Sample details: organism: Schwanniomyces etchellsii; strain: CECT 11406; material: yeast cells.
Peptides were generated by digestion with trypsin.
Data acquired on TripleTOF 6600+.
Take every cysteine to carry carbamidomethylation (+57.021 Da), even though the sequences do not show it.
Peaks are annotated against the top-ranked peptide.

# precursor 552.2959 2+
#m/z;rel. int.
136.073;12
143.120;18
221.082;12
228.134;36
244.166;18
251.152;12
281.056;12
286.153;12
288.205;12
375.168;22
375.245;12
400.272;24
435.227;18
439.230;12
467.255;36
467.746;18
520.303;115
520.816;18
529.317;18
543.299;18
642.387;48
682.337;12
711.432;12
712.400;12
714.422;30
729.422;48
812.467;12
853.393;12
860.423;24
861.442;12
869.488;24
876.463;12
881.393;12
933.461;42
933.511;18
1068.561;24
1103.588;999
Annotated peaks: y_2 +PK = 244.166, y_3 +R = 400.272, y_4 +E = 529.317, y_5 +I = 642.387, y_6 +S = 729.422, y_7 +M(+15.99) = 876.463, b_3 +GLG = 228.134, b_4 +M(+15.99) = 375.168, b_8 = 860.423, y_6-NH3 = 712.400, y_7-CH4SO = 812.467, y_8-CH4SO = 869.488, a_2 = 143.120, precursor-H2O++ = 543.299, precursor = 1103.588
Candidate: GLGM(+15.99)SIERPK
Confidence: 0.99
Modified residues: oxidation on M4; Chemical formula: C46H82N14O15S; Monoisotopic mass: 1102.5805 Da; Mass error: -2.9 ppm; Intensity explained: 74%; Cleavages seen: 6 of 9; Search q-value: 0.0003; Measured neutral mass: 1102.577 Da